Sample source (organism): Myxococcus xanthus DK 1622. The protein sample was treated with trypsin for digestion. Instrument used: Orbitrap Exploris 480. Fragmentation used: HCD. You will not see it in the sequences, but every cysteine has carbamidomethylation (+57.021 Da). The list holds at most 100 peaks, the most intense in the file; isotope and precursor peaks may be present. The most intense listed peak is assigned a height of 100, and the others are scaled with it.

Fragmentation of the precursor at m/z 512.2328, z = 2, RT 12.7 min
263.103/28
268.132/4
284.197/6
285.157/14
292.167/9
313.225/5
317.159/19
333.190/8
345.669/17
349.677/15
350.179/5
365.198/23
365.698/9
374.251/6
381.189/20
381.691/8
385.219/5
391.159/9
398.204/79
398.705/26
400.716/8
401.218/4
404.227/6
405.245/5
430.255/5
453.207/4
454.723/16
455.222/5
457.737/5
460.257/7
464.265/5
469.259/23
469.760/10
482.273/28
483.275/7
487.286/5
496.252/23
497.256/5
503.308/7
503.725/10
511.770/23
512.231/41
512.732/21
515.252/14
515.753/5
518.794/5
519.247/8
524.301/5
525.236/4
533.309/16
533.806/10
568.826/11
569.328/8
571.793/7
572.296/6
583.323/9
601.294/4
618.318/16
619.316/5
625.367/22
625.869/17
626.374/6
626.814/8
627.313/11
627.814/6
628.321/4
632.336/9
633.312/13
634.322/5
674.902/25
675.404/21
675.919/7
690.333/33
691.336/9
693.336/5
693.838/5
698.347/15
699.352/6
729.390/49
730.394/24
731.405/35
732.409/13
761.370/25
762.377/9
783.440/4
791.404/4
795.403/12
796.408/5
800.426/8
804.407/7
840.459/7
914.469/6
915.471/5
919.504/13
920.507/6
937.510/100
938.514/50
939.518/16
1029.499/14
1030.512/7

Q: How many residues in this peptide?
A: Length: 9 residues.

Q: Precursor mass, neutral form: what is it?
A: 1022.451 Da, the result of (m/z minus 1.00728) times 2.

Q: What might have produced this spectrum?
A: N(deam)FAGHYSAR (90%)

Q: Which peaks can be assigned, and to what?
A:
mz,ion
333.190,y3
496.252,y4
633.312,y5
317.159,y5++
690.333,y6
345.669,y6++
761.370,y7
381.189,y7++
454.723,y8++
263.103,b2
391.159,b4
503.725,precursor-NH3++
381.691,y7++ isotope
455.222,y8++ isotope
497.256,y4 isotope
691.336,y6 isotope
762.377,y7 isotope